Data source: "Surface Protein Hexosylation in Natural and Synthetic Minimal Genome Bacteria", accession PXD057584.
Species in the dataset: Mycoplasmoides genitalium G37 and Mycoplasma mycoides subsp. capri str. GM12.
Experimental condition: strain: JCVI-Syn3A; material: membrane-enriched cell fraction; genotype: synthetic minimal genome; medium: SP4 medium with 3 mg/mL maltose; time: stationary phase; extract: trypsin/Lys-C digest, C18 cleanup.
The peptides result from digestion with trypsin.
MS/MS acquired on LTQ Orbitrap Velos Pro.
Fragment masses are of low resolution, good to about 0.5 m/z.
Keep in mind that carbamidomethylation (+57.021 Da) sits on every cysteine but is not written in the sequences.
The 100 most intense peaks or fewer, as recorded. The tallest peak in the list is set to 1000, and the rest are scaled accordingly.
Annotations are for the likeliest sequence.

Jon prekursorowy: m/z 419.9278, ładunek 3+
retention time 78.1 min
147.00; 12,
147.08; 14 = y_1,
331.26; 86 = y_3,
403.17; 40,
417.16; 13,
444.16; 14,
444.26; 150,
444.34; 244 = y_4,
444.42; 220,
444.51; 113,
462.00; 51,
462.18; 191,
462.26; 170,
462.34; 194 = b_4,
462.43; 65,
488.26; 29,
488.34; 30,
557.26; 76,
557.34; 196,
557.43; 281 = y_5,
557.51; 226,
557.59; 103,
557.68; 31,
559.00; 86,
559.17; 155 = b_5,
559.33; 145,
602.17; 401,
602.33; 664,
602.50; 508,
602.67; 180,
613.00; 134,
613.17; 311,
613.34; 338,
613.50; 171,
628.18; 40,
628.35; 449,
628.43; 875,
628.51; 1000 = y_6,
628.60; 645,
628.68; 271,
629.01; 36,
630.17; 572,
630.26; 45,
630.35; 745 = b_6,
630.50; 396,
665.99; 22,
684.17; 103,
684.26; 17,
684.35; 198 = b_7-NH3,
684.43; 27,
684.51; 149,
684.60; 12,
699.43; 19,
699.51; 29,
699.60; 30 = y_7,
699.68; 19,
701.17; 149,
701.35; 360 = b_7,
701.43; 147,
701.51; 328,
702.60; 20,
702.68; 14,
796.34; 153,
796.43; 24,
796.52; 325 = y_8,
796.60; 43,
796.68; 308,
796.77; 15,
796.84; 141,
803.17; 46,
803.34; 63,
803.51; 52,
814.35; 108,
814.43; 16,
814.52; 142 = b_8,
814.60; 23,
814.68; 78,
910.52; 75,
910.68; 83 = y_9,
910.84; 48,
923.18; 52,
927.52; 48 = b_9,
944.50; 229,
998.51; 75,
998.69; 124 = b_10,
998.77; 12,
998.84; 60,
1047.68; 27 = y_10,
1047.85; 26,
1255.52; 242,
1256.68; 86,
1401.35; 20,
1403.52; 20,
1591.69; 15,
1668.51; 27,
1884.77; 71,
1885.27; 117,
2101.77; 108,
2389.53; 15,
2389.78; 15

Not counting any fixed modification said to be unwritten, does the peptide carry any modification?
None.

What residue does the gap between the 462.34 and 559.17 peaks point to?
Here the gap is 96.83, a match for proline (P) with its residue mass of 97.05.

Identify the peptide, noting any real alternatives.
PLHNPAAIIAIK
Reliability: very high

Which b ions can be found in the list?
b4, b5, b6, b7, b8, b9 and b10.

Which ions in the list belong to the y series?
y1, y3, y4, y5, y6, y7, y8, y9 and y10.